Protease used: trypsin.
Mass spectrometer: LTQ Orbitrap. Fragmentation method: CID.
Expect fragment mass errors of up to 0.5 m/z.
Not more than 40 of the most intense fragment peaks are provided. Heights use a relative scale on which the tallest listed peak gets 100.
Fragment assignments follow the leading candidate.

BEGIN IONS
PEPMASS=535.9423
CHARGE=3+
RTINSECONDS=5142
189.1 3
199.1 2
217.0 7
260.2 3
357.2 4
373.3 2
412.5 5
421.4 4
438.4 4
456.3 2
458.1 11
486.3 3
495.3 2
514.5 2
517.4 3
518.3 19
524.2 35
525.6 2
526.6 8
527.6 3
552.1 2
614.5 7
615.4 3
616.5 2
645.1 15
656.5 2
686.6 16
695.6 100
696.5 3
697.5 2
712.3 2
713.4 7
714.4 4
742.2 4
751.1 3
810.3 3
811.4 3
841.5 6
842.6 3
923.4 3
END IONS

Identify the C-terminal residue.
Lysine (K).

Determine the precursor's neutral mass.
(m/z − 1.00728) × 3 = 1604.805 Da.

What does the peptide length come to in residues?
15 amino acid residues.

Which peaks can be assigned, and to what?
y(13)++	695.6
y(13)-H2O++ or b(13)++	686.6
y(12)++	645.1
y(13)-H2O+++	458.1
b(2)	217.0
y(7)	713.4
a(2)	189.1
y(9)++	495.3

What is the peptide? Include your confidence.
1. SETGEILYGLTHASK	high

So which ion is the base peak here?
The ion observed at m/z 695.6 is y(13)++. It represents the last 13 residues (TGEILYGLTHASK), charge 2+.

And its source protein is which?
Uncharacterized protein (KIW84_066599, A0A9D4WHX9, Pisum sativum), residues 135 to 149.

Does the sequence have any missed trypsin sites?
None were missed.